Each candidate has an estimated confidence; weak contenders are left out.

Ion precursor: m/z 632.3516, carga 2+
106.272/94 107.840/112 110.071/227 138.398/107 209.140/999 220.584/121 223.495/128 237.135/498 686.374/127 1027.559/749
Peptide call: HVIIDHAGFVR
How sure: possible, 60%
Neutral mass: 1262.689 Da
Marked peaks:
mz,ion
209.140,a(2)
1027.559,y(9)
237.135,b(2)
110.071,imm H
686.374,y(6)

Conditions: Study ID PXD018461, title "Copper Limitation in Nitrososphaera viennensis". The sample was obtained from Nitrososphaera viennensis EN76. Recorded for this sample: strain: EN76; material: cells; treatment: copper limitation (TETA chelator); time: 13 days; extract: TRIzol protein extract. Digestion was done with trypsin. Mass spectrometer: Q Exactive Plus. Processing: isotope clusters collapsed and converted to charge 1; other peaks left as measured.